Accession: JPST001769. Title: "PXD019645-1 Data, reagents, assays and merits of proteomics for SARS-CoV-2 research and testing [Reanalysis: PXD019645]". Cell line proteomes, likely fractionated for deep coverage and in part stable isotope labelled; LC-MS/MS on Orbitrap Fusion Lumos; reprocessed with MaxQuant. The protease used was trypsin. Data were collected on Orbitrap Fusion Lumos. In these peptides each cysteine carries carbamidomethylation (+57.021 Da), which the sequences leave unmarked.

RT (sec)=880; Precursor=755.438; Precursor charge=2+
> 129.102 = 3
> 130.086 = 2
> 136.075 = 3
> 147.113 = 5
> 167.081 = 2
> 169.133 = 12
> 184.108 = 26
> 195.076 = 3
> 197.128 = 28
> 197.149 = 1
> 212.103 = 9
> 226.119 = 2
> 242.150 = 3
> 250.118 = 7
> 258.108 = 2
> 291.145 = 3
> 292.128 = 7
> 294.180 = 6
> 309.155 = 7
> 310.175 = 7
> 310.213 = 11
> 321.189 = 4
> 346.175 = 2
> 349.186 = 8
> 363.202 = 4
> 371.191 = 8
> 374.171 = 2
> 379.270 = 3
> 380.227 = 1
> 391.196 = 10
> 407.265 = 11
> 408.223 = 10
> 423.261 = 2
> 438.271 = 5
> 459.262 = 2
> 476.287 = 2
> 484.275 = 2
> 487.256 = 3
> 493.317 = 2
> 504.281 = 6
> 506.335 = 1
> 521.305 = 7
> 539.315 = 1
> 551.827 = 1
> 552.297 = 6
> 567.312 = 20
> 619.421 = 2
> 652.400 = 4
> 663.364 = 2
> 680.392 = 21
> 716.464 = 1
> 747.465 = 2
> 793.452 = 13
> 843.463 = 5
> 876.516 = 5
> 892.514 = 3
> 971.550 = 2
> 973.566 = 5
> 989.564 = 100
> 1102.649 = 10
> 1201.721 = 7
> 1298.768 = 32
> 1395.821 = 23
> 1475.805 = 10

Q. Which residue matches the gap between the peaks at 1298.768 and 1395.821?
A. The two peaks differ by 97.053; this matches proline (P), residue mass 97.053.

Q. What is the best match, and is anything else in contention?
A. NPPVIPVLQEIYK - 0.99

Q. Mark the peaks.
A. 147.113 (y_1) | 310.175 (y_2) | 423.261 (y_3) | 552.297 (y_4) | 793.452 (y_6) | 892.514 (y_7) | 989.564 (y_8) | 1102.649 (y_9) | 551.827 (y_9^2) | 1201.721 (y_10) | 1298.768 (y_11) | 1395.821 (y_12) | 212.103 (b_2) | 309.155 (b_3) | 408.223 (b_4) | 521.305 (b_5) | 129.102 (y_1-H2O) | 130.086 (y_1-NH3) | 971.550 (y_8-H2O) | 195.076 (b_2-NH3) | 291.145 (b_3-H2O) | 292.128 (b_3-NH3) | 391.196 (b_4-NH3) | 504.281 (b_5-NH3) | 184.108 (a_2) | 380.227 (a_4) | 169.133 (int PV-CO) | 197.128 (int PV) | 242.150 (int LQ) | 258.108 (int QE) | 294.180 (int PPV) | 310.213 (int PVI) | 371.191 (int LQE) | 407.265 (int PPVI) | 438.271 (int PVLQ) | 484.275 (int LQEI) | 506.335 (int PVIPV) | 567.312 (int PVLQE) | 680.392 (int PVLQEI) | 136.075 (imm Y)

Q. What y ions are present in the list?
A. y1, y2, y3, y4, y6, y7, y8, y9, y10, y11 and y12.